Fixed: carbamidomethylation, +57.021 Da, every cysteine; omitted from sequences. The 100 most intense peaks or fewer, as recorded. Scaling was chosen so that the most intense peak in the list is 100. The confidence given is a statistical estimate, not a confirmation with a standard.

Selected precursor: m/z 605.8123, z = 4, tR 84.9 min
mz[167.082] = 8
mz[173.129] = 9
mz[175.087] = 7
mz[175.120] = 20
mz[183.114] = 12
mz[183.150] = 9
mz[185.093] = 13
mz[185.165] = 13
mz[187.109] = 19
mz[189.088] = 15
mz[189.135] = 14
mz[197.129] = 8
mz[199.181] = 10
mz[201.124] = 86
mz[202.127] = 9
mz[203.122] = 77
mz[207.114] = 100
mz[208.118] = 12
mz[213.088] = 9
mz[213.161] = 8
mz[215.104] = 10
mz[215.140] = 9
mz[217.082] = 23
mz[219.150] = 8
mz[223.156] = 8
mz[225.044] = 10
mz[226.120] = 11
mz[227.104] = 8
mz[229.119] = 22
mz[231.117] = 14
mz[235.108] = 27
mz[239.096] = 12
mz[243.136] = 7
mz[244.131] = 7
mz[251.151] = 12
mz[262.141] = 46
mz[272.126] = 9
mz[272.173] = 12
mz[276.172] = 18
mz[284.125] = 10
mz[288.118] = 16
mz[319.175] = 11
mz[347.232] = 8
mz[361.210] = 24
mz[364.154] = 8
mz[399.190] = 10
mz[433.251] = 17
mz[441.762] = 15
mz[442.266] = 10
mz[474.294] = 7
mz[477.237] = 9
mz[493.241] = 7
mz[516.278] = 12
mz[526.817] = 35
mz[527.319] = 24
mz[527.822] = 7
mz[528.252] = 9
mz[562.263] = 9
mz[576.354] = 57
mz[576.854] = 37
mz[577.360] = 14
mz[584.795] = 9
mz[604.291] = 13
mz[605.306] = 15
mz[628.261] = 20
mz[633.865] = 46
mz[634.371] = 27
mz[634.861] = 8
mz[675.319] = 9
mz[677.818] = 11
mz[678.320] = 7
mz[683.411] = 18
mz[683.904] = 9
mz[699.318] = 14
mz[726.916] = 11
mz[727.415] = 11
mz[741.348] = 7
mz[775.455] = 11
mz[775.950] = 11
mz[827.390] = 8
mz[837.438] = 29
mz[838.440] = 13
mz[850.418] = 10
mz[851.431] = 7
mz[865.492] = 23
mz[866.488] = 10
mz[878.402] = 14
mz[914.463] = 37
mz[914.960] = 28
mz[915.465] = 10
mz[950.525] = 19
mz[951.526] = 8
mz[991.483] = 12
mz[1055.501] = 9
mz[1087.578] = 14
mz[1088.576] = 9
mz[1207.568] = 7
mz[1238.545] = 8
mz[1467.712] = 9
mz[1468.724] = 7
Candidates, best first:
  VMSFKPGETQDLHISEFLVDK - firm, 99%
Modifications: none
Elemental formula: C109H170N26O34S
Monoisotopic mass: 2419.2093 Da
Mass error: +4.4 ppm
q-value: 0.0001
Source protein: Uncharacterized protein (KsCSTR_42190, Q1PXG4)
Protein positions: 59-79
Protein's organism: Kuenenia stuttgartiensis
Order taken from the database: V1-M2, S3-K5, P6-L12, S15-F17, D20-K21
Explained peaks: a2 = 203.12, b2 = 231.12, y2-H2O = 244.13, y2 = 262.14, y3 = 361.21, y4 = 474.29, y7 = 837.44, y7 isotope = 838.44, y16(2+) = 914.46, y16(2+) isotope = 914.96, y16(2+) 2nd isotope = 915.47, y8 = 950.53, y8 isotope = 951.53, y9 = 1087.58, y9 isotope = 1088.58

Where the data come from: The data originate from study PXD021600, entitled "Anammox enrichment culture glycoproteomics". Species listed for the study: Candidatus Kuenenia stuttgartensis and Candidatus Brocadia sapporoensis. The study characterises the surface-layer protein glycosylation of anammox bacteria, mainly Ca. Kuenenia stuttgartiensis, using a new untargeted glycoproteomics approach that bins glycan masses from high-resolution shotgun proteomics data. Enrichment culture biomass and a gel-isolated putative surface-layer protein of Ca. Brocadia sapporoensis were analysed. Recorded for this sample: material: enrichment culture biomass. The protease used was trypsin. These are HCD spectra acquired on Q Exactive.